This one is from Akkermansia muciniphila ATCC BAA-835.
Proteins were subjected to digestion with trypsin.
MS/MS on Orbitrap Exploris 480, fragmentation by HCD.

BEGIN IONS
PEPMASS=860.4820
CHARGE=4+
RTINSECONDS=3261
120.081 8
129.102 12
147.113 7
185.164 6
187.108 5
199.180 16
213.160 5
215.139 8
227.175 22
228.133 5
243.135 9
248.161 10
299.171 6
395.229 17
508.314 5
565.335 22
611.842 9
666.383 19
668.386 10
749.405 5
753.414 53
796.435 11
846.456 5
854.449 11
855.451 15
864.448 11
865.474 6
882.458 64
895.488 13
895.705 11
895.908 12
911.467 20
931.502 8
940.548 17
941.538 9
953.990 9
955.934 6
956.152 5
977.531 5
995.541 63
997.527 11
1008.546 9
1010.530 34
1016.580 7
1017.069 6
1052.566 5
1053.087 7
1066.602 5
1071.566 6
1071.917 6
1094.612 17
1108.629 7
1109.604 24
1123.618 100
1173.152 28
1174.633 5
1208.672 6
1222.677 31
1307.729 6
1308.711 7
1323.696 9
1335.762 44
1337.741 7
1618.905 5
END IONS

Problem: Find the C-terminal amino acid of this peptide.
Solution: Lysine, i.e. K.

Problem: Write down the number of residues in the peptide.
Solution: It contains 31 residues.

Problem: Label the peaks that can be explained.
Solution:
| m/z | ion |
|---|---|
| 147.11 | y1 +K |
| 248.16 | y2 +T |
| 395.23 | y3 +F |
| 508.31 | y4 +L |
| 565.34 | y5 +G |
| 666.38 | y6 +T |
| 753.41 | y7 +S |
| 882.46 | y8 +E |
| 995.54 | y9 +L |
| 1094.61 | y10 +V |
| 1308.71 | y12 +DV |
| 1052.57 | y19^2 |
| 1071.57 | y29^3 |
| 227.18 | b2 +IL |
| 940.55 | b8 |
| 1108.63 | b10 +PA |
| 1222.68 | b11 +N |
| 611.84 | b11^2 |
| 1335.76 | b12 +L |
| 668.39 | b12^2 |
| 1618.91 | b14 +PW |
| 931.50 | b16^2 +KD |
| 1123.62 | b20^2 |
| 749.41 | b20^3 |
| 1173.15 | b21^2 +V |
| 129.10 | y1-18 |
| 864.45 | y8-18 |
| 977.53 | y9-18 |
| 199.18 | a2 |
| 185.16 | VL-28 internal |
| 213.16 | VL internal |
| 215.14 | IT internal |
| 228.13 | NL internal |
| 243.14 | LE internal |
| 299.17 | ANL internal |
| 120.08 | immonium F |

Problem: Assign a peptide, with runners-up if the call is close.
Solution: ILITVERDPANLPWKDLGVDVVLESTGLFTK (99%)

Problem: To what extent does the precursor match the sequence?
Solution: The expected m/z is 860.4775, making the error +5.2 ppm.